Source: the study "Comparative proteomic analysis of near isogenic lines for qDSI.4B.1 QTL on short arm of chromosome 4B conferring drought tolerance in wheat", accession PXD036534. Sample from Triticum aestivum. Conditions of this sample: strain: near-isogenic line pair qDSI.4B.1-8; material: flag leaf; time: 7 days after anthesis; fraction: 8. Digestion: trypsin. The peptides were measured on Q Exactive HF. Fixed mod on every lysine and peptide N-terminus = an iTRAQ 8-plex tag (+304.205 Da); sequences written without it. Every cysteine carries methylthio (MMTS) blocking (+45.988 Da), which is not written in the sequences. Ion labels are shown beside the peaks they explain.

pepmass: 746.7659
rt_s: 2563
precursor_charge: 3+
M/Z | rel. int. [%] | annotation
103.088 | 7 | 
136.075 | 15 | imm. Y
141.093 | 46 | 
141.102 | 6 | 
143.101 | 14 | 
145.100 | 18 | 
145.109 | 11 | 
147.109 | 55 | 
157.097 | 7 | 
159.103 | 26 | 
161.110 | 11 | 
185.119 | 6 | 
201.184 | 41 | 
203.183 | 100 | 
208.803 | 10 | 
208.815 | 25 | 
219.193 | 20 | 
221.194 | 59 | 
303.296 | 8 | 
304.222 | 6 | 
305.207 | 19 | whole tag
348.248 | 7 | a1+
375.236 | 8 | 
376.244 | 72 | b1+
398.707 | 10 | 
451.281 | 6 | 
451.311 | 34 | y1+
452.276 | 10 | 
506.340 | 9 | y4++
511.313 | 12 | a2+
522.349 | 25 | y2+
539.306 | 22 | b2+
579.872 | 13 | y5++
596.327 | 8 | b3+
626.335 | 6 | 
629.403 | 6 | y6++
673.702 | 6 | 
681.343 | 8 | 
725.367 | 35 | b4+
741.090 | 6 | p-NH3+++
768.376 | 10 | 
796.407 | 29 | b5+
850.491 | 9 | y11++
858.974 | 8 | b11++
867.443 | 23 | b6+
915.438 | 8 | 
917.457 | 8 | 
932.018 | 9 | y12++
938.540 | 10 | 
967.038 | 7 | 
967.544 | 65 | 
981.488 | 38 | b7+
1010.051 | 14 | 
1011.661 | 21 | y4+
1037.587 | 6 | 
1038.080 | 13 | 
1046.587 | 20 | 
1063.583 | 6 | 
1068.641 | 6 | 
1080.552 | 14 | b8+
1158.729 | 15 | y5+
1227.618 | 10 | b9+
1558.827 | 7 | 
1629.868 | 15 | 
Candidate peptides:
1. AYGEAANVFGKAK - 90%
Chemical formula: C81[13C]21H164N25[15N]3O27
Precursor error: -7.9 ppm
Intensity explained: 39%
Bond coverage: 11 of 12
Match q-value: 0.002
Neutral mass: 2237.276 Da
Termini: one end was not made by the enzyme
Residues the ladder does not order: G10-K11